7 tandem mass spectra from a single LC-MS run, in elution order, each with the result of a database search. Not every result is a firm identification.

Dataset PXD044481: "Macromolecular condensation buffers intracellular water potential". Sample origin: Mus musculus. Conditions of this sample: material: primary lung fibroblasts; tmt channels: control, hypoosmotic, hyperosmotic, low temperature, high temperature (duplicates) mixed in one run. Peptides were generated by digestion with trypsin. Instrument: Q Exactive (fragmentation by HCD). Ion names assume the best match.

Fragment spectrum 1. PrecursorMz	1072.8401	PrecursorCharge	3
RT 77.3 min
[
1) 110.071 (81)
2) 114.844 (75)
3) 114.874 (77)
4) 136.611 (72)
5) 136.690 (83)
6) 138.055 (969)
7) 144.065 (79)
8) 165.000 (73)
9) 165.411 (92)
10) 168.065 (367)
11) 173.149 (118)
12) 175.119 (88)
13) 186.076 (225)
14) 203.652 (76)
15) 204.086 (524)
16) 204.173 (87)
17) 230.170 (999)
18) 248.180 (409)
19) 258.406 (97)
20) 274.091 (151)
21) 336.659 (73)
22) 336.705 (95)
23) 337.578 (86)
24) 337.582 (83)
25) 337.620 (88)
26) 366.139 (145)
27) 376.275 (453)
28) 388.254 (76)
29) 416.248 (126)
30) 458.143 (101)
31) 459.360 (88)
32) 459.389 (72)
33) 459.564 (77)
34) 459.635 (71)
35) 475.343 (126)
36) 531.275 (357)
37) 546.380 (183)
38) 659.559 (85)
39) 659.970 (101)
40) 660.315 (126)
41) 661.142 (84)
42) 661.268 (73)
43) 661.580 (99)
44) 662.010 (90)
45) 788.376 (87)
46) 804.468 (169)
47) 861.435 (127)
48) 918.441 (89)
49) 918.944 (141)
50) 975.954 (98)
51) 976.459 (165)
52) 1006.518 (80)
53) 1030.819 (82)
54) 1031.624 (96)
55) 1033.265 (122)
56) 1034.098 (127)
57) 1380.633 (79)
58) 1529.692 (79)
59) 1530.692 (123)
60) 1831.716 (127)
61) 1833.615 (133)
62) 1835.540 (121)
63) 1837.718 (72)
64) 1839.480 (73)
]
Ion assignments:
* 376.275 = y1
* 475.343 = y2
* 546.380 = y3
* 804.468 = y5
* 1006.518 = y7
* 416.248 = b1
* 531.275 = b2
* 660.315 = b3
* 788.376 = b4
* 976.459 = b6
* 918.441 = b12++
* 975.954 = b13++
* 388.254 = a1
* 230.170 = intact tag
* 918.944 = b12++ isotope
Assignment: [TMT6plex]-WDEQTSNTK[TMT6plex]GDDDEESDEEAVK[TMT6plex] with an M+2 precursor 0.98
Formula: C125[13C]12H211N30[15N]3O55
Share of listed intensity explained: 33%
Bond coverage: 12 of 21
Order not shown by the fragments: T5-S6, N7-D12, S16-D17

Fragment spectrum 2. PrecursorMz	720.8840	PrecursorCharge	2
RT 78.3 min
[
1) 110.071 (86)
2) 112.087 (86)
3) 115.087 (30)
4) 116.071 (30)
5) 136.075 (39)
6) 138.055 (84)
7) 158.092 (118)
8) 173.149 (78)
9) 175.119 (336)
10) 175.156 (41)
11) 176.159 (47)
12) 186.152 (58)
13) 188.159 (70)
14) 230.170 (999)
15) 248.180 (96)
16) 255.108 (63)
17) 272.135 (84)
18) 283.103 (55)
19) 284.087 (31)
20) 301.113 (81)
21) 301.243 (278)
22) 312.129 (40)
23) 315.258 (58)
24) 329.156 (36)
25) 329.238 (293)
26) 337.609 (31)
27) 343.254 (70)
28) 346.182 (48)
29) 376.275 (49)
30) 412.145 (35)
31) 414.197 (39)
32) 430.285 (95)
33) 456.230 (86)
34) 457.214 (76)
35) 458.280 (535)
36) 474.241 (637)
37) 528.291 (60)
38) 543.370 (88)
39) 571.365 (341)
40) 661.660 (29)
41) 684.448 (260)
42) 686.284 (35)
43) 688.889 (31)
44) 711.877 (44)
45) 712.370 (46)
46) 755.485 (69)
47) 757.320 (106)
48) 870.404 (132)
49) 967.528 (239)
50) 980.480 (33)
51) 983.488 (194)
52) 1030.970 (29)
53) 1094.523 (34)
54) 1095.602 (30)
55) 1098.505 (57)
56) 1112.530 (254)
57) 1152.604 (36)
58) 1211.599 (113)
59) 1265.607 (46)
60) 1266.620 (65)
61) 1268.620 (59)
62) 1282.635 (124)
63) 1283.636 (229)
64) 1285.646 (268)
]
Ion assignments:
* 175.119 = y1
* 346.182 = y3
* 474.241 = y4
* 686.284 = y6
* 757.320 = y7
* 870.404 = y8
* 983.488 = y9
* 1112.530 = y10
* 329.238 = b1
* 458.280 = b2
* 571.365 = b3
* 684.448 = b4
* 755.485 = b5
* 967.528 = b7
* 1152.604 = b9
* 158.092 = y1-NH3
* 272.135 = y2-NH3
* 329.156 = y3-NH3
* 456.230 = y4-H2O
* 457.214 = y4-NH3
* 1094.523 = y10-H2O
* 301.243 = a1
* 430.285 = a2
* 543.370 = a3
* 711.877 = parent-H2O++
* 712.370 = parent-NH3++
* 284.087 = int AN[Ammonia-loss]D
* 301.113 = int DQG
* 412.145 = int AN[Ammonia-loss]DQ
* 112.087 = imm R-NH3
* 230.170 = intact tag
Assignment: [TMT6plex]-VEIIAN[Ammonia-loss]DQGNR 0.75

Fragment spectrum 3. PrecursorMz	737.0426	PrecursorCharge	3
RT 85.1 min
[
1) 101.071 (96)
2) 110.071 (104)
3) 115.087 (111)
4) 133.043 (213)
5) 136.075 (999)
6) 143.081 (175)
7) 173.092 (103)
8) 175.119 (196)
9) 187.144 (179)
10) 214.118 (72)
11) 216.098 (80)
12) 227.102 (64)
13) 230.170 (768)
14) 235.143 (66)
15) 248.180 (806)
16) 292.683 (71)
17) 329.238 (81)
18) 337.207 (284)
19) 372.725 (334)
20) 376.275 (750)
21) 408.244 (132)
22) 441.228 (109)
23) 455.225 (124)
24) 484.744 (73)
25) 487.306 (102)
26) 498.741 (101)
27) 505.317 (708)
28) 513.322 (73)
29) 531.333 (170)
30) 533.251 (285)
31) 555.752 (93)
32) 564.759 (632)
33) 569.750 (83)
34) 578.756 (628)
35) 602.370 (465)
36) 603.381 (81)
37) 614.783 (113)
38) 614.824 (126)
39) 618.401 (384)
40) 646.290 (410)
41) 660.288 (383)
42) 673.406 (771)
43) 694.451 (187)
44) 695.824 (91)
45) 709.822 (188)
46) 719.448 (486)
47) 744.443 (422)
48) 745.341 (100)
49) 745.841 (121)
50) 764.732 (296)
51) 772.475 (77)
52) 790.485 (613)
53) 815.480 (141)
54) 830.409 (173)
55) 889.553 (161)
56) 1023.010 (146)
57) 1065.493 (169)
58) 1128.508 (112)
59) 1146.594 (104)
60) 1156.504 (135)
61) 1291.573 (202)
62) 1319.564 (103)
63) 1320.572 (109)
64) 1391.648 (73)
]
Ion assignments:
* 376.275 = y1
* 505.317 = y2
* 618.401 = y3
* 719.448 = y4
* 790.485 = y5
* 889.553 = y6
* 455.225 = b5++
* 498.741 = b6++
* 1156.504 = b7
* 578.756 = b7++
* 1319.564 = b8
* 660.288 = b8++
* 709.822 = b9++
* 745.341 = b10++
* 487.306 = y2-H2O
* 772.475 = y5-H2O
* 569.750 = b7-H2O++
* 1128.508 = a7
* 1291.573 = a8
* 173.092 = int AT
* 133.043 = imm C(cam)
* 136.075 = imm Y
* 230.170 = intact tag
* 745.841 = b10++ isotope
* 1320.572 = b8 isotope
Assignment: [TMT6plex]-RAYC[Carbamidomethyl]ESC[Carbamidomethyl]YVATLEK[TMT6plex] with an M+1 precursor 0.99
Formula: C90[13C]8H156N22[15N]2O29S2
Share of listed intensity explained: 49%
Bond coverage: 9 of 13
Order not shown by the fragments: R1-E5

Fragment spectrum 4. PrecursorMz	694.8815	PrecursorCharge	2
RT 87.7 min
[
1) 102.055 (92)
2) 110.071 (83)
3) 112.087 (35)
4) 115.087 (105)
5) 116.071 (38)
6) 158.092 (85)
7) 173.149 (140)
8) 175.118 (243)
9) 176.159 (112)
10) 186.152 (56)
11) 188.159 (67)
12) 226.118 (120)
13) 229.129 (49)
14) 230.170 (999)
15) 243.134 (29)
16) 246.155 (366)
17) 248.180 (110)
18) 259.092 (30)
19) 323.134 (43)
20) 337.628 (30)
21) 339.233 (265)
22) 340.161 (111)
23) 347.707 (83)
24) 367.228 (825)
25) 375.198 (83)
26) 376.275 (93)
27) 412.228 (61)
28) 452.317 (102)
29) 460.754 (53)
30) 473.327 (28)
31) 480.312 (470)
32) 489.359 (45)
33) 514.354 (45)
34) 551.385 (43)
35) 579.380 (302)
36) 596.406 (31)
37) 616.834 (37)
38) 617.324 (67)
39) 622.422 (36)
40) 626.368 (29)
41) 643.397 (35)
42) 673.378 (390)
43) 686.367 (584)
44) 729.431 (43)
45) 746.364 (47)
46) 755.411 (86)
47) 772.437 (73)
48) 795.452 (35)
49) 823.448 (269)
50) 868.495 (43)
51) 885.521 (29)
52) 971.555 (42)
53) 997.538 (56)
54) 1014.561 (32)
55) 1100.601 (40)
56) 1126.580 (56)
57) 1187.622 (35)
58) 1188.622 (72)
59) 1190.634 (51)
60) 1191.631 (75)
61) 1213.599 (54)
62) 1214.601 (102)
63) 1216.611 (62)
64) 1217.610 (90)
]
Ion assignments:
* 175.118 = y1
* 246.155 = y2
* 375.198 = y3
* 617.324 = y5
* 746.364 = y6
* 643.397 = b3
* 772.437 = b4
* 885.521 = b5
* 1014.561 = b6
* 158.092 = y1-NH3
* 229.129 = y2-NH3
* 755.411 = b4-NH3
* 868.495 = b5-NH3
* 997.538 = b6-NH3
* 1126.580 = b7-NH3
* 686.367 = parent-NH3++
* 102.055 = imm E
* 112.087 = imm R-NH3
* 230.170 = intact tag
Assignment: [TMT6plex]-KERELEEAR 0.70

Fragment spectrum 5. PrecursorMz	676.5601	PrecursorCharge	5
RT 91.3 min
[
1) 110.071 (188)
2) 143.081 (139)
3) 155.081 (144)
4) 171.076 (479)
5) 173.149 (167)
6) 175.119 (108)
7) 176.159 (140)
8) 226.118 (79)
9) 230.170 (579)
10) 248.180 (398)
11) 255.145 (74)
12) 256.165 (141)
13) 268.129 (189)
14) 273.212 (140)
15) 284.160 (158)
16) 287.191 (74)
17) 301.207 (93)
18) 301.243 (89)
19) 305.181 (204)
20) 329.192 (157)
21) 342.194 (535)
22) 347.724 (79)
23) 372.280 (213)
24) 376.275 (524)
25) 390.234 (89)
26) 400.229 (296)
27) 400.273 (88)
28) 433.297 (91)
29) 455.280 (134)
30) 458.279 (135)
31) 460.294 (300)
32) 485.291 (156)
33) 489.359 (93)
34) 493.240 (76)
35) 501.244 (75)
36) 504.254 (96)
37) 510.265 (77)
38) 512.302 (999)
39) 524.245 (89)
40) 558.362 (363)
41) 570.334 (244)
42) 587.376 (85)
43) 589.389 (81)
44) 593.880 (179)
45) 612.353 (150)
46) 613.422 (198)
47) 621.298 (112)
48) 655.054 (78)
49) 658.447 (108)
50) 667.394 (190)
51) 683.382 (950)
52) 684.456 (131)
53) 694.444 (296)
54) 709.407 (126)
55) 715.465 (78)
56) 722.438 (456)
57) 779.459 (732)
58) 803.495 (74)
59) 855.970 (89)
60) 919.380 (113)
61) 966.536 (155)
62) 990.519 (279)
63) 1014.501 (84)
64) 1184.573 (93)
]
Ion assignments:
* 175.119 = y1
* 329.192 = y3
* 400.229 = y4
* 570.334 = y6
* 683.382 = y7
* 342.194 = y7++
* 966.536 = y10
* 855.970 = y16++
* 990.519 = y19++
* 287.191 = b1
* 455.280 = b3
* 512.302 = b4
* 722.438 = b6
* 779.459 = b7
* 255.145 = y2-NH3
* 694.444 = a6
* 226.118 = int PAG
* 268.129 = int GPP[Oxidation]
* 284.160 = int P[Oxidation]GL
* 493.240 = int PP[Oxidation]GPAG
* 524.245 = int P[Oxidation]GPAGQ
* 230.170 = intact tag
Assignment: [TMT6plex]-GPAGPIGPP[Oxidation]GPAGQPGDK[TMT6plex]GEGGSP[Oxidation]GLP[Oxidation]GIAGPR 0.30

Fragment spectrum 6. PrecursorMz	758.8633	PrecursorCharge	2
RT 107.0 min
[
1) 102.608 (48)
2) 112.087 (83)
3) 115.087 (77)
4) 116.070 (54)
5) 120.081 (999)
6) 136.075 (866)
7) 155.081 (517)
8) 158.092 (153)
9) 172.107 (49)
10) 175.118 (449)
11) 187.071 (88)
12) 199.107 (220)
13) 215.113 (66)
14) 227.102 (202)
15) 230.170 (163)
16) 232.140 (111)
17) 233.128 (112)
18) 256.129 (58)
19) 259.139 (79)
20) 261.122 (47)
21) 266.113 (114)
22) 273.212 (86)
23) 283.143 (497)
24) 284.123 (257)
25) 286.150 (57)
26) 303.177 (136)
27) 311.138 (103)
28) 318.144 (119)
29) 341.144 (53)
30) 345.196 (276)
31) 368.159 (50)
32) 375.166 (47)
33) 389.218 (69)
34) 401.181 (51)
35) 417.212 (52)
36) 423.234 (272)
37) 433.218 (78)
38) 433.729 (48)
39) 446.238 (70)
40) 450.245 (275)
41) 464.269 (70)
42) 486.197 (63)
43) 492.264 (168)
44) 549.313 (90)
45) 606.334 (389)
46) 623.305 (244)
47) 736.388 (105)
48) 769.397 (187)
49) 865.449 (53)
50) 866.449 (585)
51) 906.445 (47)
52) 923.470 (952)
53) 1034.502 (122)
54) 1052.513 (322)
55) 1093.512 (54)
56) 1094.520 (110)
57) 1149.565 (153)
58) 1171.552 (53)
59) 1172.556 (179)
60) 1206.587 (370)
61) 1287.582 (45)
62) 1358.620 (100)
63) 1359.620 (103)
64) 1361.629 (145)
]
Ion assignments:
* 175.118 = y1
* 423.234 = y3
* 345.196 = b1
* 492.264 = b2
* 623.305 = b3
* 736.388 = b4
* 158.092 = y1-NH3
* 259.139 = y2-NH3
* 318.144 = y6-NH3++
* 464.269 = a2
* 112.087 = imm R-NH3
* 120.081 = imm F
* 230.170 = intact tag
Assignment: [TMT6plex]-DFMIQ[Deamidated]GGDFTR 0.55 / [TMT6plex]-DFMIQGGDFTR with an M+1 precursor 0.40

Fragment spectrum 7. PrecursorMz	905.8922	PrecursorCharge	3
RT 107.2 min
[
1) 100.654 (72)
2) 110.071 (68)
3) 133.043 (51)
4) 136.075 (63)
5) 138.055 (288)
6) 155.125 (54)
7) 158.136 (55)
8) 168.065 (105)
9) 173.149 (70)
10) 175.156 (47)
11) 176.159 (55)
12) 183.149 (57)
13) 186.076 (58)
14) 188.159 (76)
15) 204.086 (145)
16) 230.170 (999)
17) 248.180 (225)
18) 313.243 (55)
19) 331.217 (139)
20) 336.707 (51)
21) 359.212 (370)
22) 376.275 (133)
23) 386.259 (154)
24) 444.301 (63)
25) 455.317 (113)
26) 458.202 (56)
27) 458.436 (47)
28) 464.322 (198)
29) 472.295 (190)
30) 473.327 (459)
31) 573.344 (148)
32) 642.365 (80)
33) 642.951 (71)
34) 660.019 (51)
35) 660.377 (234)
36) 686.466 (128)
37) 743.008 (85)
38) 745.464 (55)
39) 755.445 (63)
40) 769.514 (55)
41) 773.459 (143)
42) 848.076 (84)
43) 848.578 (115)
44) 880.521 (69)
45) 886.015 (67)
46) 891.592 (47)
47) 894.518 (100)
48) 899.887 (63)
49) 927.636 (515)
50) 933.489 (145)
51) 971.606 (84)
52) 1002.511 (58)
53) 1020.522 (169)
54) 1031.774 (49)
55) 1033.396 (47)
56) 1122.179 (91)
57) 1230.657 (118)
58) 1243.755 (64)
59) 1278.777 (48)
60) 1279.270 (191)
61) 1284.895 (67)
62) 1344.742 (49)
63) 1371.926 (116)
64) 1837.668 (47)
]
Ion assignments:
* 376.275 = y1
* 473.327 = y2
* 927.636 = y4
* 464.322 = y4++
* 1284.895 = y5
* 642.951 = y5++
* 1371.926 = y6
* 686.466 = y6++
* 743.008 = y7++
* 848.076 = y9++
* 891.592 = y10++
* 971.606 = y11++
* 1122.179 = y14++
* 359.212 = b1
* 472.295 = b2
* 573.344 = b3
* 660.377 = b4
* 773.459 = b5
* 933.489 = b6
* 1020.522 = b7
* 1230.657 = b9
* 894.518 = b12++
* 455.317 = y2-H2O
* 642.365 = b4-H2O
* 755.445 = b5-H2O
* 1002.511 = b7-H2O
* 331.217 = a1
* 444.301 = a2
* 745.464 = a5
* 899.887 = parent-NH3+++
* 133.043 = imm C(cam)
* 230.170 = intact tag
* 848.578 = y9++ isotope
Assignment: [TMT6plex]-ELTSIC[Carbamidomethyl]SPIISK[TMT6plex]PK[TMT6plex]PK[TMT6plex] with an M+1 precursor 0.99
Formula: C112[13C]16H220N24[15N]4O32S
Share of listed intensity explained: 68%
Bond coverage: 13 of 15
Order not shown by the fragments: P8-I9, P13-K14